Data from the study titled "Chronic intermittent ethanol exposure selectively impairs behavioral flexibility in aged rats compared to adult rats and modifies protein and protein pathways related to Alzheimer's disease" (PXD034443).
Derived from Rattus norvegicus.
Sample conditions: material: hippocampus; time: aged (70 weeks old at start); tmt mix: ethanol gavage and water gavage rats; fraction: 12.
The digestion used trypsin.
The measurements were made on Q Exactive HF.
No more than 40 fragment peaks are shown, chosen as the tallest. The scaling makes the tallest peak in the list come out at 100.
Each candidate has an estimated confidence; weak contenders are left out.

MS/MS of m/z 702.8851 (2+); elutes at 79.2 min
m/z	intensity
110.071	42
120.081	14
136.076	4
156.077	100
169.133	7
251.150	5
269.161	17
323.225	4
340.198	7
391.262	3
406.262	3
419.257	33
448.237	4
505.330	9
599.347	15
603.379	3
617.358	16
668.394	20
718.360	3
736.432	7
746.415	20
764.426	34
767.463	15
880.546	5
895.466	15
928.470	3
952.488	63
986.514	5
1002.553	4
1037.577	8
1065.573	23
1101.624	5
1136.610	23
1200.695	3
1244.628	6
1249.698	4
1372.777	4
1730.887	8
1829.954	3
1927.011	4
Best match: (+304.21)-NPTFMGLALH (confidence 99%)
PTMs: a TMTpro tag on the N-terminus
Calculated monoisotopic mass: 1403.7556 Da
Precursor error: +0.0 ppm
Explained intensity: 79%
Backbone bonds with an ion: 8 of 9
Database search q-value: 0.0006
Organism: Rattus norvegicus
Cleavage: one end was not made by the enzyme
Order not fixed by the main ion series: P2-T3
Labelled peaks: 156.077: y1, 269.161: y2, 340.198: y3, 986.514: y9, 419.257: b1, 617.358: b3, 764.426: b4, 895.466: b5, 952.488: b6, 1065.573: b7, 1136.610: b8, 1249.698: b9, 251.150: y2-H2O, 599.347: b3-H2O, 746.415: b4-H2O, 391.262: a1, 736.432: a4, 1037.577: a7, 110.071: Imm-H, 120.081: Imm-F